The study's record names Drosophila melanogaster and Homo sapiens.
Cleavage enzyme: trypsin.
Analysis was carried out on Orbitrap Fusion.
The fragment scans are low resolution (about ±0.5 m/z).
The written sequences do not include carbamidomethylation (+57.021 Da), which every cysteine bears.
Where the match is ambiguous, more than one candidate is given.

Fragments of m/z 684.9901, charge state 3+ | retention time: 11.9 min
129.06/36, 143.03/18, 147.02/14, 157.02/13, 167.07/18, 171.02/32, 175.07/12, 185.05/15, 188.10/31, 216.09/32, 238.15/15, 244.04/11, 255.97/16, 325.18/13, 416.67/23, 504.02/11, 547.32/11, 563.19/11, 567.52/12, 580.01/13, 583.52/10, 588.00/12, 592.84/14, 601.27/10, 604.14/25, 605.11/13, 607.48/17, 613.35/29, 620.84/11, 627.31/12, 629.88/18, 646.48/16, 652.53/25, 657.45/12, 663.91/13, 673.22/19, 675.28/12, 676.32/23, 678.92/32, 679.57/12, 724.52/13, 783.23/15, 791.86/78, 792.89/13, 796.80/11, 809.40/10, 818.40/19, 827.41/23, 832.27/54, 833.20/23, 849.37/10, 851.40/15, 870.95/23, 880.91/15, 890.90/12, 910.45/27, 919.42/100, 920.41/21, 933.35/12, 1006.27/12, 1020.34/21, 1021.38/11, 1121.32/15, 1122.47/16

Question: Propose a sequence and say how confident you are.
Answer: NTPSAPVQHTSTPMGSGNNR
Match probability: 99%
Runners-up: none

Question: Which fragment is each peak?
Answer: y1-H2O or b3(2+) 157.02, y1 175.07, a2 188.10, b2 216.09, y8(2+) 416.67, y5 547.32, y6 604.14, y6 isotope 605.11, y18(3+) 613.35, y12(2+) 629.88, precursor-H2O(3+) 678.92, y15(2+) 791.86, y16(2+) 827.41, y8 832.27, y8 isotope 833.20, y17(2+) 870.95, y18(2+) 919.42, y9 933.35, y10 1020.34, y10 isotope 1021.38, y11 1121.32

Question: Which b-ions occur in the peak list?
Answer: b2.

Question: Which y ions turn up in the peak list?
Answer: y1, y5, y6, y8, y9, y10, y11, y12, y15, y16, y17 and y18.

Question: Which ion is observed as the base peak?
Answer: The identity of the m/z 919.42 peak is y18(2+): the last 18 residues (PSAPVQHTSTPMGSGNNR), charge 2+.